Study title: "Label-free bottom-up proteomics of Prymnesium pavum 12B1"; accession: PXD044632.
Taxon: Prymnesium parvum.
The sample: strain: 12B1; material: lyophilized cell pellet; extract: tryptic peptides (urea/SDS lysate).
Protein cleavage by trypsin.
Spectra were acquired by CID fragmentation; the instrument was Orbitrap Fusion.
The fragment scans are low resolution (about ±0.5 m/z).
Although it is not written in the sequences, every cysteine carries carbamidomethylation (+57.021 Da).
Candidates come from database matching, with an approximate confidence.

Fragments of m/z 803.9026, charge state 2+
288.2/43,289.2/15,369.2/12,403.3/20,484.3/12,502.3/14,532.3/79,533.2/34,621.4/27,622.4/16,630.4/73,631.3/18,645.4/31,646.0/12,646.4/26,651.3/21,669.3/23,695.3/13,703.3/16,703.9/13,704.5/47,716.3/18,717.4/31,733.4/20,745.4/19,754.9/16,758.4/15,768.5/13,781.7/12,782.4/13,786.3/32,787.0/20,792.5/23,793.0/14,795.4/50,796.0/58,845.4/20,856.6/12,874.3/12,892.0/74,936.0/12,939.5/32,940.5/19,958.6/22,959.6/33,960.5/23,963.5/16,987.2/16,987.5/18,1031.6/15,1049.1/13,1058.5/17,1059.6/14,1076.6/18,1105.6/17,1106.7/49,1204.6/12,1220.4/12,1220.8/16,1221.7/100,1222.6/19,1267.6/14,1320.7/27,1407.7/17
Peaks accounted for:
403.3  y3
532.3  y4
645.4  y5
716.3  y6
958.6  y8
1105.6  y9
703.9  y12²⁺
502.3  b5
1204.6  b11
369.2  b4-H2O
484.3  b5-H2O
745.4  b7-H2O
1058.5  b10-NH3
621.4  a6
288.2  y2 or b3
533.2  y4 iso1
1059.6  b10-NH3 iso1
Peptide: VTSVDFNQAIEDLR
Conf.: 0.99
Mods: none
Molecular formula: C69H111N19O25
Calculated mass: 1605.7999 Da
Error: -5.7 ppm
Explained intensity: 25%
Backbone bonds with an ion: 7 of 13
Taxon: Prymnesium parvum
Neutral mass: 1605.791 Da
Stretches of unproven order: V1-T2, S3-D5, N7-Q8, D12-R14